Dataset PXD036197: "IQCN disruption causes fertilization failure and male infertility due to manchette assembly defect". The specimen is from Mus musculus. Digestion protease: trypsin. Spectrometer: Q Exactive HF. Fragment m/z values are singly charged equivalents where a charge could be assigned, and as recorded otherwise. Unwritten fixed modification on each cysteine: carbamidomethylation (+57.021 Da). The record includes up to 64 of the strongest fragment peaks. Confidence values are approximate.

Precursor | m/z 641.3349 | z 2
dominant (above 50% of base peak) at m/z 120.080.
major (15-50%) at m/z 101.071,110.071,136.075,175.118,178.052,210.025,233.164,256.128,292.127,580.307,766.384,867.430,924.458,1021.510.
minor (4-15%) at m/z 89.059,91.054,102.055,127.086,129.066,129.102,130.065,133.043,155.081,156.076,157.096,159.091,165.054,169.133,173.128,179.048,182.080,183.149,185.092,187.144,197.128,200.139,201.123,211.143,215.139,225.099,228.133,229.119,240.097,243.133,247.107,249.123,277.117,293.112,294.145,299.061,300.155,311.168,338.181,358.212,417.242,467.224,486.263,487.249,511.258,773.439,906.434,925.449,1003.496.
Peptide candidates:
  LFPGTWYLER [0.99]
Formula: C63H88N14O15
Error: -0.1 ppm
Bonds covered: 7 of 9
Source protein: Hydroxymethylglutaryl-CoA synthase, mitochondrial (Hmgcs2, P54869)
Protein positions: 485-494
Assigned peaks: [(102.055, "imm. E"), (120.080, "imm. F"), (127.086, "int(PG-28)"), (136.075, "imm. Y"), (155.081, "int(PG)"), (159.091, "imm. W"), (175.118, "y1"), (215.139, "int(LE-28)"), (233.164, "a2"), (243.133, "int(LE)"), (256.128, "int(PGT)"), (358.212, "b3"), (417.242, "y3"), (511.258, "y8^2+"), (580.307, "y4"), (766.384, "y5"), (867.430, "y6"), (906.434, "y7-18"), (924.458, "y7"), (1003.496, "y8-18"), (1021.510, "y8")]